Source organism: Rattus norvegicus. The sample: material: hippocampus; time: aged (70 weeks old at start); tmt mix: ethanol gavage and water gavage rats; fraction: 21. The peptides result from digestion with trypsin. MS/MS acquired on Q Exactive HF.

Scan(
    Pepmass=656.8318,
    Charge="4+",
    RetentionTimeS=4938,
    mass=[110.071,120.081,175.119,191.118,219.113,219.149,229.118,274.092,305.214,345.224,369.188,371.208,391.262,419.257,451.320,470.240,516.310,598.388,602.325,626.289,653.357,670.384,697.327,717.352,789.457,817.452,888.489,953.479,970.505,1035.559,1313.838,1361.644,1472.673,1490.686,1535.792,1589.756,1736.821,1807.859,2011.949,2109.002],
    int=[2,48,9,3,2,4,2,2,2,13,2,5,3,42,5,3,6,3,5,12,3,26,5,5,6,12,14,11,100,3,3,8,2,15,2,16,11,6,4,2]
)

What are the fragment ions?
175.119	y1
345.224	y3
602.325	y6
717.352	y7
970.505	y9
1361.644	y12
1490.686	y13
1589.756	y14
1736.821	y15
1807.859	y16
2011.949	y18
2109.002	y19
419.257	b1
516.310	b2
670.384	b4
817.452	b5
888.489	b6
1035.559	b7
953.479	y9-NH3
1472.673	y13-H2O
653.357	b4-NH3
391.262	a1
789.457	a5
191.118	FA-CO internal
219.113	FA internal
229.118	VE internal
369.188	DPR internal
470.240	PPGFA internal
626.289	PRDAAD internal
120.081	Imm-F
305.214	whole tag

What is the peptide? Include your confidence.
(tmtpro)-NPPGFAFVEFEDPRDAADAVR
P(correct): 0.99

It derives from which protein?
Serine/arginine-rich splicing factor 3 (Srsf3, Q0ZFS8), residues 44 to 64; the same sequence is also encoded elsewhere (other genes: 1).